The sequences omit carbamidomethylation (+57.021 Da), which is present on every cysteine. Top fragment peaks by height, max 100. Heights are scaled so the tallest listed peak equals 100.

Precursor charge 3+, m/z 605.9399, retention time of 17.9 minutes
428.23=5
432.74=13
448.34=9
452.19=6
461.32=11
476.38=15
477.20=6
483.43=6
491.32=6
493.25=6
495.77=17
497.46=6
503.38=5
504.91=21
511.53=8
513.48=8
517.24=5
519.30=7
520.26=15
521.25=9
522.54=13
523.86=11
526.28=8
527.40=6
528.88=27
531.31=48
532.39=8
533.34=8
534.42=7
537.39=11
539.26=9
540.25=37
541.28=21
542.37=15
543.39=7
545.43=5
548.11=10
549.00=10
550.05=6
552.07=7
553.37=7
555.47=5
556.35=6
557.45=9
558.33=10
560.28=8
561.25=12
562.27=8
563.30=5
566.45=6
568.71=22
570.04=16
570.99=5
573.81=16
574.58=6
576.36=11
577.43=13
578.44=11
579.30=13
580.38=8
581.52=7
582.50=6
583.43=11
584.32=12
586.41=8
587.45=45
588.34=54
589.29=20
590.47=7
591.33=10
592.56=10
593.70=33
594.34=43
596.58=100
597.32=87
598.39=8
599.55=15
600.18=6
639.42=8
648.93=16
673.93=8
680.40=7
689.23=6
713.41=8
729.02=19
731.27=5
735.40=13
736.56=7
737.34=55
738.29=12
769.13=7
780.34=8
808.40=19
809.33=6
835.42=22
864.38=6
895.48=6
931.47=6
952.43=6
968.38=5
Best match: not identified
Measured neutral mass: 1814.798 Da

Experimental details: Recorded for this sample: run type: standard; material: synthetic tryptic peptide pool. Mass spectrometer Orbitrap Fusion ETD, fragmentation CID. Low-resolution MS/MS; allow 0.5 m/z on fragment masses. Source: synthetic peptides.